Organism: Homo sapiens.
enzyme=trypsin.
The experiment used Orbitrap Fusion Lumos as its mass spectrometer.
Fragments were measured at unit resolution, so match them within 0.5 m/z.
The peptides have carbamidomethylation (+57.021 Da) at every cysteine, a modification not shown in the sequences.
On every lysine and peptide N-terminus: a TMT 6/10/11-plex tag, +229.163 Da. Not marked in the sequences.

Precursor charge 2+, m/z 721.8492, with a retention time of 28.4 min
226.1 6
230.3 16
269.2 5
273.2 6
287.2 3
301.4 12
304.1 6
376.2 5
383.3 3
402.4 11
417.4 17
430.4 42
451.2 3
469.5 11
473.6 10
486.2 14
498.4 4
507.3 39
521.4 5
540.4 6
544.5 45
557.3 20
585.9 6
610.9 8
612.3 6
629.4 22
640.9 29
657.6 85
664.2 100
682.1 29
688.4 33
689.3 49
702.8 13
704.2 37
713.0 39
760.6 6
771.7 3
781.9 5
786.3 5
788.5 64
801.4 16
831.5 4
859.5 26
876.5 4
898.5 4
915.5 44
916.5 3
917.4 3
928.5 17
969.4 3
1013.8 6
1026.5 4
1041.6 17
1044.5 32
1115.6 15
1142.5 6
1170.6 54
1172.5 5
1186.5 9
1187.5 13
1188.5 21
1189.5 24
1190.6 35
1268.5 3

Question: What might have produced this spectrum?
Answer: AENIMAS(+79.97)LER (confidence 99%)

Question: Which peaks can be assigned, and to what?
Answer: 657.6 -> b_4 | 788.5 -> b_5 | 1170.6 -> b_9-H3PO4 | 544.5 -> b_3 | 915.5 -> y_8-H3PO4 | 430.4 -> b_2 | 713.0 -> prec-H2O^2 | 507.3 -> y_8^2 | 688.4 -> y_6-H3PO4 | 1044.5 -> y_9-H3PO4 | 859.5 -> b_6 | 629.4 -> a_4 | 557.3 -> y_5-H3PO4 | 417.4 -> y_3 | 1041.6 -> b_8-H3PO4 | 928.5 -> b_7-H3PO4 | 801.4 -> y_7-H3PO4 | 486.2 -> y_4-H3PO4 | 301.4 -> b_1 | 402.4 -> a_2 | 760.6 -> a_5 | 1013.8 -> y_8 | 1142.5 -> y_9 | 273.2 -> a_1 | 786.3 -> y_6 | 831.5 -> a_6 | 1026.5 -> b_7 | 916.5 -> y_8-H3PO4+i | 287.2 -> y_2-NH3 | 771.7 -> b_5-NH3

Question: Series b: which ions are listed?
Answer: b1, b2, b3, b4, b5, b6 and b7.